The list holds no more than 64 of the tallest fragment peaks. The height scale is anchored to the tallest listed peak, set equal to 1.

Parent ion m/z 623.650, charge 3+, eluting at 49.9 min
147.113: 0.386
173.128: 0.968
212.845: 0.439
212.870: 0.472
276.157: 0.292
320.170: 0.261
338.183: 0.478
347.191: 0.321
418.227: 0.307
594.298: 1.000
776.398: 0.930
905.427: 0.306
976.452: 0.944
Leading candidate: SIHAGQVTVADGSDLAAEK
Conf.: 0.90
Modifications: none | Chemical formula: C78H129N23O30 | Explained intensity: 87% | Order taken from the database: S1-H3, A4-Q6, V7-V9, D11-L15
Explained peaks:
147.113,y1
276.157,y2
347.191,y3
418.227,y4
905.427,y9
976.452,y10
338.183,b3
594.298,b6
320.170,b3-H2O
776.398,b8-H2O
173.128,a2

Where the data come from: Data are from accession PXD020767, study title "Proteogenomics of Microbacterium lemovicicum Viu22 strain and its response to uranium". Sample from Microbacterium sp. LEw-1055. Shotgun proteomics of the bacterium Microbacterium lemovicicum Viu22 exposed to 10 µM uranyl nitrate versus an untreated control, sampled at 30 min, 4 h and 24 h. Proteins were identified against a database derived from the strain's complete genome. Recorded for this sample: strain: Viu22. Proteins were cut into peptides with trypsin. Measured on Q Exactive HF.